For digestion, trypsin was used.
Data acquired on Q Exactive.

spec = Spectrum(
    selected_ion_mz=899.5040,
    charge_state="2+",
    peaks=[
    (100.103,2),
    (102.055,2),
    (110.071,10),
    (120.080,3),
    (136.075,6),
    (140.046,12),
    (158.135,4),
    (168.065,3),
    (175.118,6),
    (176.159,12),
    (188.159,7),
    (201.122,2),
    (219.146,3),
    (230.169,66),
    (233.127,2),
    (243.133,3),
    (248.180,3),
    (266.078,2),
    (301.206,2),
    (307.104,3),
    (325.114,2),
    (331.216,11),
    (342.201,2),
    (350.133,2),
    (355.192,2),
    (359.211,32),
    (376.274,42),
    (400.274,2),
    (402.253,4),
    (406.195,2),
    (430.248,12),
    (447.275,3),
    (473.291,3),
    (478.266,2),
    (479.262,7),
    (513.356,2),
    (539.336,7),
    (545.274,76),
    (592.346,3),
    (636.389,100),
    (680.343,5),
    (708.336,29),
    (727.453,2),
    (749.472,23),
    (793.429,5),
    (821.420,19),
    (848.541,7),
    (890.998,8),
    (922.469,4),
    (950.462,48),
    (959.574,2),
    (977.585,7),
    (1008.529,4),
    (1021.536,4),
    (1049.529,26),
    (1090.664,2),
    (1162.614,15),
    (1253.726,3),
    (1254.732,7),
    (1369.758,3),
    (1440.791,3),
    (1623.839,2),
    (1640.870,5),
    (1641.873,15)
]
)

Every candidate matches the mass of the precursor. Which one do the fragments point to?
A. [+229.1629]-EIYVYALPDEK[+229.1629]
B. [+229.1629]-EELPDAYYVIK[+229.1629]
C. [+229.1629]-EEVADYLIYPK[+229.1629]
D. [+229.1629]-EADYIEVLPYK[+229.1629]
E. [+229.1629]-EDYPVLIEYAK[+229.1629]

Candidate D, [+229.1629]-EADYIEVLPYK[+229.1629]. Matched b and y ions: 2 for A, 2 for B, 6 for C, 16 for D and 2 for E.

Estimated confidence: 0.99
Matched peaks:
| m/z | ion |
|---|---|
| 636.389 | y3 |
| 545.274 | b3 |
| 230.169 | whole tag |
| 950.462 | b6 |
| 376.274 | y1 |
| 359.211 | b1 |
| 708.336 | b4 |
| 1049.529 | b7 |
| 749.472 | y4 |
| 821.420 | b5 |
| 1162.614 | b8 |
| 430.248 | b2 |
| 331.216 | a1 |
| 539.336 | y2 |
| 848.541 | y5 |
| 977.585 | y6 |
| 136.075 | imm. Y |
| 680.343 | a4 |
| 793.429 | a5 |
| 922.469 | a6 |
| 1021.536 | a7 |
| 402.253 | a2 |
| 1253.726 | y8 |
| 243.133 | int. IE |
| 406.195 | int. YIE |
| 1090.664 | y7 |
| 959.574 | y6-H2O |
| 102.055 | imm. E |
| 350.133 | int. ADY |
| 342.201 | int. IEV |